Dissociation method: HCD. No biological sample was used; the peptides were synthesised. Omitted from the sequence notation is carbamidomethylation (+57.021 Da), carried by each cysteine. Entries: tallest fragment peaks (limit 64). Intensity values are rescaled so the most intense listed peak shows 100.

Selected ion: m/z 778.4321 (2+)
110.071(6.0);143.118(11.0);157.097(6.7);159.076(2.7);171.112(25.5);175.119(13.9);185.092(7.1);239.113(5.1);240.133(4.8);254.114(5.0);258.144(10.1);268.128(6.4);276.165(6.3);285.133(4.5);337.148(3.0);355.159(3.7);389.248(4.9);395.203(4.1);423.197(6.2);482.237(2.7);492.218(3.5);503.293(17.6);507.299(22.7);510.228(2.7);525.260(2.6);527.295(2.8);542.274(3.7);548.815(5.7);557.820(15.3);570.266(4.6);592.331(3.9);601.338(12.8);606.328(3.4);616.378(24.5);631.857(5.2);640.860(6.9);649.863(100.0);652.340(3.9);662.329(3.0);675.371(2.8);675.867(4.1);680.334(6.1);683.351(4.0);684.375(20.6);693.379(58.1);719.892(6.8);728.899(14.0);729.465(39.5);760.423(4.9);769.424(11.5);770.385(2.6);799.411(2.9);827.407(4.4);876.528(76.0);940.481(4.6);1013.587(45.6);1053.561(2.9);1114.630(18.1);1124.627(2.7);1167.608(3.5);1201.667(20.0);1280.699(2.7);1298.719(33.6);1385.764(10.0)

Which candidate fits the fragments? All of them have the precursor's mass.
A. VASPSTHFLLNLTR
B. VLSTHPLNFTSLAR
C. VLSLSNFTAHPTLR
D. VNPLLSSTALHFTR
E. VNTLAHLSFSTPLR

A. A count of matched b and y ions gives 28 for A, 2 for B, 4 for C, 5 for D and 2 for E.

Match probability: 99%
Assignments:
y1	175.119
y2	276.165
y3	389.248
y4	503.293
y5	616.378
y6	729.465
y7	876.528
y8	1013.587
y8++	507.299
y9	1114.630
y9++	557.820
y10	1201.667
y10++	601.338
y11	1298.719
y11++	649.863
y12	1385.764
y12++	693.379
y13++	728.899
b2	171.112
b3	258.144
b7	680.334
b8	827.407
b9	940.481
b10	1053.561
b10++	527.295
b11	1167.608
b12	1280.699
b12++	640.860
y9-H2O++	548.815
y10-H2O++	592.331
y12-H2O++	684.375
y13-H2O++	719.892
b3-H2O	240.133
b6-H2O	525.260
b7-H2O	662.329
a2	143.118
a7	652.340
a8	799.411
p-H2O++	769.424
int. SP-CO	157.097
int. AS	159.076
int. SP	185.092
int. TH	239.113
int. HF	285.133
int. PSTH	423.197
int. PSTHF	570.266
int. PSTHFL	683.351
imm H	110.071